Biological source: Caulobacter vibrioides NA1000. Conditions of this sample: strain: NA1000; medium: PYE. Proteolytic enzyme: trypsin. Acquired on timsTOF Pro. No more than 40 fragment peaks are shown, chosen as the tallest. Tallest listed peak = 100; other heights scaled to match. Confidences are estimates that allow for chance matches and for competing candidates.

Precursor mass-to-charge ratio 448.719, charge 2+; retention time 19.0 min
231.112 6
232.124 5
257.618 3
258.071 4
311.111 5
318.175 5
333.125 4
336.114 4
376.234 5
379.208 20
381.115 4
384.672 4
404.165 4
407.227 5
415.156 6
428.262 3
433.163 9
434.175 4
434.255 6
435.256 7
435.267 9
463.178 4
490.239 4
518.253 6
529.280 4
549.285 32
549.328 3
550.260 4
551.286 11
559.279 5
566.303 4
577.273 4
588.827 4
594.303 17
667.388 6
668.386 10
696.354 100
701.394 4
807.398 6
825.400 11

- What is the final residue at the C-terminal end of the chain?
  The residue is lysine (K).

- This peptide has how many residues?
  Its length is 8 residues.

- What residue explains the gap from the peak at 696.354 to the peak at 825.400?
  With a residue mass of 129.043, glutamate (E) matches the gap of 129.046.

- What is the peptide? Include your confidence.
  AEFDSTVK
Confidence: secure

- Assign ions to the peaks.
  434.26 y4 | 463.18 b4 | 549.29 y5 | 696.35 y6 | 807.40 y7-H2O | 825.40 y7

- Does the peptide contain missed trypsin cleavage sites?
  No.

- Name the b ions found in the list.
  b4.

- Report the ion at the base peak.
  You are looking at y6 at m/z 696.354, which corresponds to the last 6 residues (FDSTVK), charge 1+.

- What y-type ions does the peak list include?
  y4, y5, y6 and y7.